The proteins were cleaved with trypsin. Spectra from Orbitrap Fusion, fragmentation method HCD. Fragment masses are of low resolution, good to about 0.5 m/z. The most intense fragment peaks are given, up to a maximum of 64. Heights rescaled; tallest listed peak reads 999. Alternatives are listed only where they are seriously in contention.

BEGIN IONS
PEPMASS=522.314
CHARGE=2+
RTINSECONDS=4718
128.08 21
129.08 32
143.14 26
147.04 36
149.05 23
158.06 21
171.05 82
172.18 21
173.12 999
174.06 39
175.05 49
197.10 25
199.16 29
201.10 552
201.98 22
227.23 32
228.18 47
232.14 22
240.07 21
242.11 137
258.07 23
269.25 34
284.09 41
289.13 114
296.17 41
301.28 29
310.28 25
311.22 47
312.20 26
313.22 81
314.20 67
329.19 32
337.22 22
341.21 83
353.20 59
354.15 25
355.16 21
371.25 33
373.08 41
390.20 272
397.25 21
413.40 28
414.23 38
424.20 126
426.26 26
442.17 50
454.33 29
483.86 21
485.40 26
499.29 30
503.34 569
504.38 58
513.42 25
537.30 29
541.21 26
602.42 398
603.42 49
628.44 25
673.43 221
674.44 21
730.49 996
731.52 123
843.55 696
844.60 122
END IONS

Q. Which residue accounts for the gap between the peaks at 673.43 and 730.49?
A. The step is 57.06; glycine (G) has residue mass 57.02 and matches it.

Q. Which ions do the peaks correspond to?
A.
ion	m/z
y1 +R	175.05
y2 +G	232.14
y3 +G	289.13
y4 +T	390.20
y5 +L	503.34
y6 +V	602.42
y7 +A	673.43
y8 +G	730.49
y9 +L	843.55
b2 +SI	201.10
b4 +LG	371.25
b5 +A	442.17
b6 +V	541.21
y1-NH3	158.06
b3-H2O	296.17
b4-H2O	353.20
b5-H2O	424.20
a2	173.12
y5 13C	504.38
y6 13C	603.42
y7 13C	674.44
y8 13C	731.52
y9 13C	844.60

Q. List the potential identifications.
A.
#1 SILGAVLTGGR 99%